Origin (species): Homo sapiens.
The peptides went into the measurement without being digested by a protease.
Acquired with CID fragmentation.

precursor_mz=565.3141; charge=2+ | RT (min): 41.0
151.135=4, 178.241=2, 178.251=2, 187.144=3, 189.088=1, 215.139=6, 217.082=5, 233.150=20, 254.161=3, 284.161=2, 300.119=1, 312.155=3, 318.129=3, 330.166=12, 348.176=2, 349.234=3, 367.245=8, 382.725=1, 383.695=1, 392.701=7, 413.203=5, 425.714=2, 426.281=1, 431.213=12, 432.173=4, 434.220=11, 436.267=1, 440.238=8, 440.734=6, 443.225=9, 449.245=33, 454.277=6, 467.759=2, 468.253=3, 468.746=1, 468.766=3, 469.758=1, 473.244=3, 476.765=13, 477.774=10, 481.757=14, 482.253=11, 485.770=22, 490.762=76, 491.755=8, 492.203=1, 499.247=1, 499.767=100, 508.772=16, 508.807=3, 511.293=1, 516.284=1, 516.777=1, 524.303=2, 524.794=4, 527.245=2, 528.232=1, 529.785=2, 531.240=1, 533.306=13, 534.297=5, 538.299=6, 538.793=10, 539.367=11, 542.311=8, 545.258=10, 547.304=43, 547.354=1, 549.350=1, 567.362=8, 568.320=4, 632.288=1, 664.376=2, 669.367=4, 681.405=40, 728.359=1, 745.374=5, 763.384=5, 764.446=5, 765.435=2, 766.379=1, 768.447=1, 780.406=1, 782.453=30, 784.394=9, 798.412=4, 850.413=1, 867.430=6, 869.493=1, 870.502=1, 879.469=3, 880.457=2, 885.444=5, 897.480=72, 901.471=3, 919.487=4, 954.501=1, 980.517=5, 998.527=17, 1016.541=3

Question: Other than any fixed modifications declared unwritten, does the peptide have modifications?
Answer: None to report.

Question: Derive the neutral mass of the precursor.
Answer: With 1.00728 as the proton mass, (m/z − 1.00728) × 2 = 1128.614 Da.

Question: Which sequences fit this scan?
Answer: LPRSINTDTL [0.99]

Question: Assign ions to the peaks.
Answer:
233.150,y2
348.176,y3
763.384,y7
919.487,y8
1016.541,y9
508.772,y9^2
367.245,b3
454.277,b4
567.362,b5
681.405,b6
782.453,b7
897.480,b8
449.245,b8^2
998.527,b9
499.767,b9^2
215.139,y2-H2O
330.166,y3-H2O
431.213,y4-H2O
545.258,y5-H2O
745.374,y7-H2O
901.471,y8-H2O
349.234,b3-H2O
436.267,b4-H2O
549.350,b5-H2O
664.376,b6-NH3
764.446,b7-H2O
382.725,b7-H2O^2
879.469,b8-H2O
880.457,b8-NH3
440.238,b8-H2O^2
440.734,b8-NH3^2
980.517,b9-H2O
490.762,b9-H2O^2
426.281,a4
539.367,a5
189.088,int(TD-CO)
217.082,int(TD)
254.161,int(PR)
300.119,int(TDT-H2O)
318.129,int(TDT)
432.173,int(NTDT)
568.320,int(PRSIN)
669.367,int(PRSINT)

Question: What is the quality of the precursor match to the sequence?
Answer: The expected m/z is 565.3142, making the error -0.2 ppm.

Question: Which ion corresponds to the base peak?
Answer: m/z: 499.767 | Ion: b9^2 | Description: the first 9 residues (LPRSINTDT), charge 2+

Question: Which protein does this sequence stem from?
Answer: Protein NEDD1 (NEDD1, Q8NHV4), residues 374 to 383.

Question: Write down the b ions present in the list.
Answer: b3, b4, b5, b6, b7, b8 and b9.